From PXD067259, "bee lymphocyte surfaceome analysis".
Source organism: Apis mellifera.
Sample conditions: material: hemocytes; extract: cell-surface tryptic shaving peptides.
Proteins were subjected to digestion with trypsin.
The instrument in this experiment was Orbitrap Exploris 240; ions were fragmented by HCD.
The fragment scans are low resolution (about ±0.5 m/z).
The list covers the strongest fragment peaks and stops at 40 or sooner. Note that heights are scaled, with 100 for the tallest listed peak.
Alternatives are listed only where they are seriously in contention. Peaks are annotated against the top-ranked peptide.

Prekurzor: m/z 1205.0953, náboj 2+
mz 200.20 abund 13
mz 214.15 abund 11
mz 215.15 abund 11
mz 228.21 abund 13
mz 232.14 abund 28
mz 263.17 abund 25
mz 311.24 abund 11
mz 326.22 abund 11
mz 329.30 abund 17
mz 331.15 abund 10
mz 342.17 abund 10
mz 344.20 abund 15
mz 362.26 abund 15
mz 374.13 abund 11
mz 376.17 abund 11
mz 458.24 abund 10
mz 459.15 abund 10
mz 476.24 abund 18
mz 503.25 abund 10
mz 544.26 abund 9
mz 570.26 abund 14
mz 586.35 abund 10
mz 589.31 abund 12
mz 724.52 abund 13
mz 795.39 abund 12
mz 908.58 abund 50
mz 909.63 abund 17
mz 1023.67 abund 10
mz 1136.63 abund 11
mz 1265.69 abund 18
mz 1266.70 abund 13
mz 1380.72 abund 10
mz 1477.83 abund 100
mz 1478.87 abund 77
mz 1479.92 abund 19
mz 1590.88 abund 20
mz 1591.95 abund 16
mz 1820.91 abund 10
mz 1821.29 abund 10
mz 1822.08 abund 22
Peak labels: 232.14 [y2+ +GR], 724.52 [y6+], 795.39 [y7+ +A], 908.58 [y8+ +L], 1023.67 [y9+ +D], 1136.63 [y10+ +I], 1265.69 [y11+ +E], 1380.72 [y12+ +D], 1477.83 [y13+ +P], 1590.88 [y14+ +L], 1820.91 [y16+ +TE], 263.17 [b2+ +FD], 362.26 [b3+ +V], 476.24 [b4+ +N], 589.31 [b5+ +I], 214.15 [y2-H2O+], 215.15 [y2-NH3+], 458.24 [b4-H2O+], 344.20 [b3-H2O+ or y3-NH3+], 909.63 [y8+ iso1], 1266.70 [y11+ iso1], 1478.87 [y13+ iso1], 1591.95 [y14+ iso1]
Peptide: FDVNITELPDEIDLASYIEGR
Chance of being right: 99%
Next best: nothing close
Mods: none | Chemical formula: C107H165N25O38 | Theoretical neutral mass: 2408.1747 Da | Precursor error: +0.5 ppm | Matched intensity: 71% | Backbone bonds with an ion: 14 of 20 | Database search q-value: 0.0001